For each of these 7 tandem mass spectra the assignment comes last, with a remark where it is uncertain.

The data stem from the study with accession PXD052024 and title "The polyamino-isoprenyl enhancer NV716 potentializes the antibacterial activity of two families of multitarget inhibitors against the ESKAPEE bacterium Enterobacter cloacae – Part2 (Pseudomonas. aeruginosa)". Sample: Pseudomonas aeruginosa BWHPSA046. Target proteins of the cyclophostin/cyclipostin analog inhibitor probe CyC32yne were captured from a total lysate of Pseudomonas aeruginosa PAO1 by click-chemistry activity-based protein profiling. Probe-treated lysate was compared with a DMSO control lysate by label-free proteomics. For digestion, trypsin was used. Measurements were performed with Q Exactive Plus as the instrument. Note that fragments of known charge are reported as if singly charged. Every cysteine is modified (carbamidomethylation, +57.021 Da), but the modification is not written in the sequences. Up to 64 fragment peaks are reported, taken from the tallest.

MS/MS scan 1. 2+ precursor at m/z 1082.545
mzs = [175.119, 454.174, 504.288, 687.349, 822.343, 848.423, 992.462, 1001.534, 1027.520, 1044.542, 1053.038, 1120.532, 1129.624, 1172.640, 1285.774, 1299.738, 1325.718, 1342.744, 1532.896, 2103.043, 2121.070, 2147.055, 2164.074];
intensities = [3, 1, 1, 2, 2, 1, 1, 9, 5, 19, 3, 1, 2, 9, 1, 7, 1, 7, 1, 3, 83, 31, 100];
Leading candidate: FTENCGIGIKPVSQEGTK(+43.01)R
Confidence: 40%
Other contenders: something else - 60%
Interpreted peaks:
m/z 175.12: y1
m/z 504.29: y4
m/z 822.34: b7
m/z 848.42: y7
m/z 1027.52: y9-NH3
m/z 1044.54: y9
m/z 1120.53: b10
m/z 1172.64: y10
m/z 1325.72: y12-NH3
m/z 1342.74: y12
m/z 2164.07: precursor

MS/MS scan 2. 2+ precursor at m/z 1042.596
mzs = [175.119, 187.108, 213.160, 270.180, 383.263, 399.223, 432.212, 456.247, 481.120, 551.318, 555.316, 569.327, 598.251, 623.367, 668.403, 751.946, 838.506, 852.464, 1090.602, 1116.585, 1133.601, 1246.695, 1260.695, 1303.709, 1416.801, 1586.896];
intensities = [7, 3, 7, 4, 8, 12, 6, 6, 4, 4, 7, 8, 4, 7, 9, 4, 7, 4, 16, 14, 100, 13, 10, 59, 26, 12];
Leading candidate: VLADVGLLGLPNAGK(+43.01)STFIR
Confidence: 40%
Other contenders: something else - 60%
Interpreted peaks:
m/z 175.12: y1
m/z 213.16: b2
m/z 270.18: internal-VGL
m/z 383.26: internal-VGLL
m/z 399.22: b4
m/z 555.32: b6
m/z 668.40: b7
m/z 838.51: b9
m/z 1116.59: y10-NH3
m/z 1133.60: y10
m/z 1246.70: y11
m/z 1303.71: y12
m/z 1416.80: y13
m/z 1586.90: y15

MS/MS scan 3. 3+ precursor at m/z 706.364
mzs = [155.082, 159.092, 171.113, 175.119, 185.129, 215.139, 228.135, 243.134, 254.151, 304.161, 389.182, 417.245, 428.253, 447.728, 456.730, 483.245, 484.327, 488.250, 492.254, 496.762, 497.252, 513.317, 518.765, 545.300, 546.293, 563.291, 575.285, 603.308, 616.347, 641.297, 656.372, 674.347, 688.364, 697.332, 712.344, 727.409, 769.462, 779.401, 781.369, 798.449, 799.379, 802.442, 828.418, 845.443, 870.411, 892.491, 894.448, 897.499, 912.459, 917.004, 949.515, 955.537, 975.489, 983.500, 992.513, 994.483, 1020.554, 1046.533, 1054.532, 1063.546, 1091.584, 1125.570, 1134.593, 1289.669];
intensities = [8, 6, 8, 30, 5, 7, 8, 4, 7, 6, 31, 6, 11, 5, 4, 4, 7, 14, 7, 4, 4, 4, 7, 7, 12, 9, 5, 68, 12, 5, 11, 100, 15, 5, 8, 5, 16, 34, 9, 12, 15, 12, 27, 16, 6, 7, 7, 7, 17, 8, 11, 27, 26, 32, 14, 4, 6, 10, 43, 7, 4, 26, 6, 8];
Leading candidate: IFHDQASLAAAFK(+43.01)AGELER
Confidence: 90%
Modifications: carbamylation on K13 | Calculated mass: 2116.0702 Da | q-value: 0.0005 | From protein: Phosphogluconate dehydratase (edd, P31961) | Position in protein: 450-468 | Stretches of unproven order: I1-Q5
Interpreted peaks:
m/z 175.12: y1
m/z 185.13: internal-LA
m/z 215.14: internal-EL-CO
m/z 243.13: internal-EL
m/z 304.16: y2
m/z 417.25: y3
m/z 447.73: b8-H2O^2
m/z 456.73: b8^2
m/z 483.25: b9-H2O^2
m/z 488.25: y8-NH3^2
m/z 492.25: b9^2
m/z 496.76: y8^2
m/z 518.77: b10-H2O^2
m/z 546.29: y4
m/z 563.29: b11^2
m/z 603.31: y5
m/z 641.30: b5
m/z 674.35: y6
m/z 712.34: b6
m/z 781.37: b7-H2O
m/z 799.38: b7
m/z 828.42: y7-NH3
m/z 845.44: y7
m/z 894.45: b8-H2O
m/z 912.46: b8
m/z 975.49: y8-NH3
m/z 983.50: b9
m/z 992.51: y8
m/z 1046.53: y9-NH3
m/z 1054.53: b10
m/z 1063.55: y9
m/z 1125.57: b11
m/z 1134.59: y10

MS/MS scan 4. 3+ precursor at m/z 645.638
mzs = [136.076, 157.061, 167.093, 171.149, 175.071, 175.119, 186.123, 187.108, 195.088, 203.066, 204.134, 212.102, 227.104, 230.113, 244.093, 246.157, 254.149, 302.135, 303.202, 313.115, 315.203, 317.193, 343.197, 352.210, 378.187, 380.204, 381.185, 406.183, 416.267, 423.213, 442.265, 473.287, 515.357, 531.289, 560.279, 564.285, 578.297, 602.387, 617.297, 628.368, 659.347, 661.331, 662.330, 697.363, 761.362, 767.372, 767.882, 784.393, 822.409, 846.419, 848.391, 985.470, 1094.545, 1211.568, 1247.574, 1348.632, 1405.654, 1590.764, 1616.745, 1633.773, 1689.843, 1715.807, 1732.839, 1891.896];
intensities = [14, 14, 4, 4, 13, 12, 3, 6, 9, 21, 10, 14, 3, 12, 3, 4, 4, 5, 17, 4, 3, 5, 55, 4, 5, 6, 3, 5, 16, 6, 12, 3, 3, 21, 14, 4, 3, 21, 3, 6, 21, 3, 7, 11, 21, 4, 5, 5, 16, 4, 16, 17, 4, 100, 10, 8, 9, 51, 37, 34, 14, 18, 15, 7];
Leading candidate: SDVGK(+43.01)GHPEYYQDVAAR
Confidence: 90%
Modifications: carbamylation on K5 | Calculated mass: 1933.8919 Da | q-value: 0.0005 | Stretches of unproven order: S1-D2, G4-K5, P8-E9, D13-V14
Interpreted peaks:
m/z 136.08: imm. Y
m/z 167.09: internal-GH-CO
m/z 175.07: a2
m/z 175.12: y1
m/z 195.09: internal-GH
m/z 203.07: b2
m/z 227.10: internal-PE
m/z 244.09: internal-QD
m/z 246.16: y2
m/z 302.14: b3
m/z 317.19: y3
m/z 423.21: internal-GK(+43.01)GH
m/z 531.29: y5
m/z 659.35: y6
m/z 822.41: y7
m/z 985.47: y8
m/z 1211.57: y10
m/z 1348.63: y11
m/z 1405.65: y12
m/z 1616.75: y14-NH3
m/z 1633.77: y14
m/z 1715.81: y15-NH3
m/z 1732.84: y15

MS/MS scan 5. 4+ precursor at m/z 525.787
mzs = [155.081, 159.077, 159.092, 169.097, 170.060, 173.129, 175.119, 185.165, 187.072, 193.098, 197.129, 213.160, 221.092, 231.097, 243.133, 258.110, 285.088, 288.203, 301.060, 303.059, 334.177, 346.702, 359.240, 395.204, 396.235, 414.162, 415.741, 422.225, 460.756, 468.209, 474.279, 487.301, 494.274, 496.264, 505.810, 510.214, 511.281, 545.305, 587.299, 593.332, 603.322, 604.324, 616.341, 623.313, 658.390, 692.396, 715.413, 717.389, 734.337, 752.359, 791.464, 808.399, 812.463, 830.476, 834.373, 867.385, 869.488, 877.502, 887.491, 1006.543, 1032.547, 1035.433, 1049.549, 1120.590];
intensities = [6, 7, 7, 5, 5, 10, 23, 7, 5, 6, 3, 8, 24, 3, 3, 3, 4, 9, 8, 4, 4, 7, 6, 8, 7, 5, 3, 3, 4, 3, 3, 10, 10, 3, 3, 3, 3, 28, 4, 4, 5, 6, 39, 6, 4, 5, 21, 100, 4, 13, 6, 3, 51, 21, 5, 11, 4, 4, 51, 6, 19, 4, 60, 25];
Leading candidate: RHQK(+43.01)VVEEAPAPGLGAELR
Confidence: 85%
Other contenders: something else - 15%
Modifications: carbamylation on K4 | Calculated mass: 2099.1236 Da | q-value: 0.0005 | Stretches of unproven order: R1-Q3, P10-A11, G15-E17
Interpreted peaks:
m/z 175.12: y1
m/z 258.11: internal-GAE
m/z 288.20: y2
m/z 346.70: b5^2
m/z 396.24: b6^2
m/z 422.23: b3
m/z 460.76: b7^2
m/z 545.31: y5
m/z 593.33: b4
m/z 658.39: y6
m/z 692.40: b5
m/z 715.41: y7
m/z 791.46: b6
m/z 812.46: y8
m/z 1049.55: b8
m/z 1120.59: b9

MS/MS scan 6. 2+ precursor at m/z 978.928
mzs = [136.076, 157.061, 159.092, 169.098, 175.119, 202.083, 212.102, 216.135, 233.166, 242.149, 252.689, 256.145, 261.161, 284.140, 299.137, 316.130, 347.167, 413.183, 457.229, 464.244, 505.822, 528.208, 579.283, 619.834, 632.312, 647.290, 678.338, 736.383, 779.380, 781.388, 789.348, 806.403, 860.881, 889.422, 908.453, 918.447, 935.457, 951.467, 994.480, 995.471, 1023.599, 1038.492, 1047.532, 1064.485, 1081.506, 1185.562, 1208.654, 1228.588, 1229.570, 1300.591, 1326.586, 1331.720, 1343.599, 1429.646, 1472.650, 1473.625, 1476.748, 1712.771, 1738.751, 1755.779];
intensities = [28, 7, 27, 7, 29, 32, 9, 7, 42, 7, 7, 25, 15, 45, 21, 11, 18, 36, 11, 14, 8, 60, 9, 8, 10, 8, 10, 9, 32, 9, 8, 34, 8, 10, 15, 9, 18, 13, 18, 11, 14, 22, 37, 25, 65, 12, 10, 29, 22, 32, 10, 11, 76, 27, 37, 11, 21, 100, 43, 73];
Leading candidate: SNPWEDFSSQFNK(+43.01)GDR
Confidence: 90%
Modifications: carbamylation on K13 | Calculated mass: 1955.8398 Da | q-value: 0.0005 | From protein: Small ribosomal subunit protein bS1 (rpsA, Q9HZ71) | Position in protein: 351-366 | Stretches of unproven order: S1-N2, S9-Q10, N12-K13, G14-D15
Interpreted peaks:
m/z 159.09: imm. W
m/z 175.12: y1
m/z 202.08: b2
m/z 212.10: internal-NP
m/z 256.15: internal-PW-CO
m/z 284.14: internal-PW
m/z 299.14: b3
m/z 316.13: internal-WE
m/z 347.17: y3
m/z 413.18: internal-PWE
m/z 528.21: internal-PWED
m/z 632.31: y5
m/z 779.38: y6
m/z 889.42: y7-H2O
m/z 994.48: y8
m/z 1064.49: y9-NH3
m/z 1081.51: y9
m/z 1228.59: y10
m/z 1326.59: y11-NH3
m/z 1343.60: y11
m/z 1472.65: y12
m/z 1738.75: y14-NH3
m/z 1755.78: y14

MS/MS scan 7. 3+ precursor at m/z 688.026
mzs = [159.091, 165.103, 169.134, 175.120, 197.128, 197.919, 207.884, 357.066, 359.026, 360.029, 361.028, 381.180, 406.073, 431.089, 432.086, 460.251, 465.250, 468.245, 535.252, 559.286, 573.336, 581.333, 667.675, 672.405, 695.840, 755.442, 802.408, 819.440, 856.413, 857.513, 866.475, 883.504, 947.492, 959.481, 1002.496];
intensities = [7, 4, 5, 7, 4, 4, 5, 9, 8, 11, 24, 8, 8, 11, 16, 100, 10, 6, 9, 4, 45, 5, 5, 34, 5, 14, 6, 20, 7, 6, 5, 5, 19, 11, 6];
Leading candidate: TDFK(+43.01)PVAEALQM(+15.99)VLPSTR
Confidence: 85%
Other contenders: (+43.01)-TDFKPVAEALQM(+15.99)VLPSTR - 5%
Modifications: carbamylation on K4 and oxidation on M12 | Calculated mass: 2061.0565 Da | Stretches of unproven order: T1-K4, P5-A7, E8-A9, P15-T17
Interpreted peaks for the leading candidate:
m/z 169.13: internal-PV-CO
m/z 175.12: y1
m/z 197.13: internal-PV
m/z 460.25: y4
m/z 465.25: y8-H2O^2
m/z 468.25: internal-PVAEA
m/z 535.25: b4
m/z 573.34: y5
m/z 581.33: internal-PVAEAL
m/z 672.41: y6
m/z 695.84: b12^2
m/z 755.44: y7-CH4SO
m/z 802.41: b7
m/z 819.44: y7
m/z 883.50: y8-CH4SO
m/z 947.49: y8
m/z 1002.50: b9